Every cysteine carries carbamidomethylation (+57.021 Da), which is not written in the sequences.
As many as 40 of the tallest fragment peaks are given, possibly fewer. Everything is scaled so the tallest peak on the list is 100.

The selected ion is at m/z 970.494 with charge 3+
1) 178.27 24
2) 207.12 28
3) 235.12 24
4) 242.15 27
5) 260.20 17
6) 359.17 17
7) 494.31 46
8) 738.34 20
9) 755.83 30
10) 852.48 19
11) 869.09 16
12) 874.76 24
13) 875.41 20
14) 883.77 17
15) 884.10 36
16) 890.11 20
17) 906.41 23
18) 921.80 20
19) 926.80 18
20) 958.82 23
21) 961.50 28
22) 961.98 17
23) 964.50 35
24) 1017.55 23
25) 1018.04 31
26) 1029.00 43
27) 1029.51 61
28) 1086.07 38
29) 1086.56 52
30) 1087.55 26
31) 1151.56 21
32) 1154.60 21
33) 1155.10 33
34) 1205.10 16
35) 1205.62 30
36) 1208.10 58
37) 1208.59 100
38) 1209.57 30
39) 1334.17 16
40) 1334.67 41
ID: IQEETHHLVEAIREEGGQ(deam)PFNPHLK
Probability correct: 35%
Fragment ions:
260.20: y2
494.31: y4
852.48: y7
961.50: y17++
1018.04: y18++
1086.56: y19++
1155.10: y20++
1205.62: y21++
1334.67: y23++
890.11: y23+++
242.15: b2
738.34: b6
875.41: b7
1087.55: b9
1029.51: b18++
1151.56: b20++
1208.59: b21++
964.50: p-H2O+++
207.12: int(PH-CO)
235.12: int(PH)
359.17: int(PFN)

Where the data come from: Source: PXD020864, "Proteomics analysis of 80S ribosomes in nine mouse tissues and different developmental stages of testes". Sample source (organism): Mus musculus. The protease used was trypsin. The fragmentation method was HCD, and the measurements were made on Orbitrap Fusion Lumos.